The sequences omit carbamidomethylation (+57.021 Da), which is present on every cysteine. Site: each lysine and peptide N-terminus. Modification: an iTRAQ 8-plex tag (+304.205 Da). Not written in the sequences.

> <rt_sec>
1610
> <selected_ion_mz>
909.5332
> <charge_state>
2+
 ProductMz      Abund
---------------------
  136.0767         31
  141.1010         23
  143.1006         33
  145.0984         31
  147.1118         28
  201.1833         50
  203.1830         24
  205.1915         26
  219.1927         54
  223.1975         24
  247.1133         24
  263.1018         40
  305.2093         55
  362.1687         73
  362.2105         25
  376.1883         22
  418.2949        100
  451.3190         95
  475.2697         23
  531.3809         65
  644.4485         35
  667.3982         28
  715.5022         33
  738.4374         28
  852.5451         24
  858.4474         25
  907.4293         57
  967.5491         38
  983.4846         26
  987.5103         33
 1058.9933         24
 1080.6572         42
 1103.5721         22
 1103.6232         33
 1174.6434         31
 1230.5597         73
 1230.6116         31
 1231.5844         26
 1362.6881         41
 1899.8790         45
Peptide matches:
1) LLLAHDIASEK (prob. 99%)
Modifications: only the fixed ones
Precursor error: -19.4 ppm
Backbone bonds with an ion: 8 of 10
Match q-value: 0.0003
Peak labels: 418.2949 (b1); 451.3190 (y1); 475.2697 (y6-NH3++); 531.3809 (b2); 667.3982 (y3); 715.5022 (b4); 738.4374 (y4); 852.5451 (b5); 1080.6572 (b7); 1174.6434 (y8)

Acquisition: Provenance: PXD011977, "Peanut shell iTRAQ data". The biological material was derived from Arachis hypogaea. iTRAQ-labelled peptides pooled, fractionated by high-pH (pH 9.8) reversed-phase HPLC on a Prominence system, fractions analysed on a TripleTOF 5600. The sample: run type: fraction series; material: shell; extract: high-pH reversed-phase peptide fraction; itraq channels: mixed treatment conditions. Digestion enzyme: trypsin. Data were collected on TripleTOF 5600.